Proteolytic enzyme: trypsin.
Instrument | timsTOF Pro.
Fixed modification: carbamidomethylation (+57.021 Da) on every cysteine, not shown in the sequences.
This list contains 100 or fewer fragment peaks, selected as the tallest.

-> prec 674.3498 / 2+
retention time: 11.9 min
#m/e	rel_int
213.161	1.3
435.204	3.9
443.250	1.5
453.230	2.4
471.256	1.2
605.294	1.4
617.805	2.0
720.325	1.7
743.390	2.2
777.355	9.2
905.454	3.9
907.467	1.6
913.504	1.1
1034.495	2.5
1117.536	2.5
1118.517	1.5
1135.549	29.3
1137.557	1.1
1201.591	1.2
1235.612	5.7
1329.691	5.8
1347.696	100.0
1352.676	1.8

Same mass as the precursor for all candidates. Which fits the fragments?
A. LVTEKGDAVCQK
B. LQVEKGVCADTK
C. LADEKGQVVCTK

Option: A; peptide: LVTEKGDAVCQK. Ion matches (b and y): 13 for A, 2 for B and 2 for C.

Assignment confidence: secure, 99%
Ion assignments: y(3) +CQK (435.204), y(6) +DAV (720.325), y(7) +G (777.355), y(8) +K (905.454), y(8)(2+) (453.230), y(9) +E (1034.495), y(10) +T (1135.549), y(11)(2+) +V (617.805), b(2) +LV (213.161), b(4) +TE (443.250), b(7) +KGD (743.390), b(9) +AV (913.504), b(11) +CQ (1201.591), y(10)-H2O (1117.536), y(10)-NH3 (1118.517), p (1347.696)